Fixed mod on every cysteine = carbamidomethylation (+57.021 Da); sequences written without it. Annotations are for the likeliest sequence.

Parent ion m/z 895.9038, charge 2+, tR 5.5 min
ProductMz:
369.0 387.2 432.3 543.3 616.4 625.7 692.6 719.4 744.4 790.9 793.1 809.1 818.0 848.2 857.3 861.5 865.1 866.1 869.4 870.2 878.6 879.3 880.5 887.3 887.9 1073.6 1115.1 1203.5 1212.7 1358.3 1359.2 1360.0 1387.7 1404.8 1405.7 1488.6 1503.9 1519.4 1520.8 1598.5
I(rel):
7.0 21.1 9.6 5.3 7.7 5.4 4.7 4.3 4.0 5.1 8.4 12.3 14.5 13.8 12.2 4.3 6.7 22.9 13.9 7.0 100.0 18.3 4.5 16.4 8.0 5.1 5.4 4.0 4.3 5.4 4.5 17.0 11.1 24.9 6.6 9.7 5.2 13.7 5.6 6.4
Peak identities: y3 432.3, y11 1203.5, y13 1404.8, y15^2+ 818.0, b3 387.2, b14^2+ 744.4, y4-H2O 543.3, y13-NH3 1387.7, b3-H2O 369.0, b12-H2O 1212.7, b15^2+ or y15-H2O^2+ 809.1, parent-H2O^2+ 887.3, y13 isotope 1405.7
Best match: RDDNSAANNSANEKER [0.90]
Chemical formula: C67H111N27O31
Precursor error: -0.5 ppm
Matched intensity: 30%
Bond coverage: 5 of 15
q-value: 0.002
Observed mass: 1789.793 Da
Residues the ladder does not order: N4-S5, A6-E13, E15-R16

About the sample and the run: Sample organism: Homo sapiens. Proteolysis was carried out with trypsin. Spectra from LTQ Orbitrap Velos. Fragments were measured at unit resolution, so match them within 0.5 m/z.